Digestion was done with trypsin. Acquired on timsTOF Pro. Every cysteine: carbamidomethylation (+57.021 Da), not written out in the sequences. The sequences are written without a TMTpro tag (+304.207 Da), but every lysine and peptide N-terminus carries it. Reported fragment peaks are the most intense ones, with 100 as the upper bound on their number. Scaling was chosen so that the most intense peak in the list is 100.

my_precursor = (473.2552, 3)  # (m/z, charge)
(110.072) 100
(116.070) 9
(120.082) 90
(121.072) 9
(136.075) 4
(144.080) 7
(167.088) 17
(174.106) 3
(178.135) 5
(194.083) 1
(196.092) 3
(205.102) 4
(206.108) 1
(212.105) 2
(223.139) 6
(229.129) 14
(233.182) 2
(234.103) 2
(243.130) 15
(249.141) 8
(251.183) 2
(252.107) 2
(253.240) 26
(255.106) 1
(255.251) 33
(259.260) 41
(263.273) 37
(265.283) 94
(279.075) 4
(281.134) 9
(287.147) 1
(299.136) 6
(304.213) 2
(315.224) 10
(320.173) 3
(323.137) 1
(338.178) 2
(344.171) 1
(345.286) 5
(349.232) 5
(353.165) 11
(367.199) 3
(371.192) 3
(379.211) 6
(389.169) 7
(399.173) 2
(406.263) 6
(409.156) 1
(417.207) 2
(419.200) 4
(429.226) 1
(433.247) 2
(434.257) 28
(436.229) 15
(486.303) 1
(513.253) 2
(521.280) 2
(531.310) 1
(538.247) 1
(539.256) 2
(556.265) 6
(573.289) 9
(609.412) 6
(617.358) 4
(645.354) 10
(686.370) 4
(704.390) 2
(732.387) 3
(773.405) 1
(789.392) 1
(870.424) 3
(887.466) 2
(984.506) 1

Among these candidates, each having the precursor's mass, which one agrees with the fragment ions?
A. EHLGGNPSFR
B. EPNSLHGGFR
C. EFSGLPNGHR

Option B, EPNSLHGGFR. A count of matched b and y ions gives 2 for A, 11 for B and 2 for C.

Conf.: 0.99
Fragment ions: 110.072 (immonium H); 120.082 (immonium F); 434.257 (b1+); 436.229 (y4+); 645.354 (b3+); 573.289 (y5+); 379.211 (y3+); 406.263 (a1+); 299.136 (PNS internal); 556.265 (y5-NH3+); 617.358 (a3+); 419.200 (y4-NH3+); 686.370 (y6+); 870.424 (y8-NH3+); 732.387 (b4+); 252.107 (HGG internal); 704.390 (a4+); 773.405 (y7+); 531.310 (b2+); 287.147 (y5++); 984.506 (y9+)